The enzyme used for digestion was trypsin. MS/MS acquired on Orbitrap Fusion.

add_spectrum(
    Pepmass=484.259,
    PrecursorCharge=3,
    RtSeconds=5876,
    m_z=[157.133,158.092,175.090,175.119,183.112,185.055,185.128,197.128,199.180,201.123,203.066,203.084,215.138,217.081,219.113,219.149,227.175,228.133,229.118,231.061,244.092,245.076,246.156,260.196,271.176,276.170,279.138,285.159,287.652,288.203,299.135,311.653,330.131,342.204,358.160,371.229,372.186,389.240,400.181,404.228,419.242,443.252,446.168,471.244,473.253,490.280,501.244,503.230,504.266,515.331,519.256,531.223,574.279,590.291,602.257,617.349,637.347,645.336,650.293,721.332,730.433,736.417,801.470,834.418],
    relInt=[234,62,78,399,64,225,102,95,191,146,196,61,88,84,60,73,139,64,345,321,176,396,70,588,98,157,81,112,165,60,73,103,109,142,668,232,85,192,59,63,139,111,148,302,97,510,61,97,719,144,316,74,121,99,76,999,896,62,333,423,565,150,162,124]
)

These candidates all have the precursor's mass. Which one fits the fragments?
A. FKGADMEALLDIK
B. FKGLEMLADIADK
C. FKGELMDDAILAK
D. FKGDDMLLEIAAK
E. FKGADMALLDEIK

E, FKGADMALLDEIK. How many b and y ions match? 6 for A, 1 for B, 1 for C, 1 for D and 12 for E.

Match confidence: 0.99
Annotated peaks:
158.092: b3-H2O 2+
244.092: internal-GAD
260.196: y2
276.170: b2
342.204: internal-LLD
358.160: internal-LDE
371.229: y3-H2O
372.186: internal-KGAD
389.240: y3
404.228: b4
471.244: internal-LLDE
501.244: b5-H2O
504.266: y4
519.256: b5
617.349: y5
650.293: b6
721.332: b7
730.433: y6
801.470: y7
834.418: b8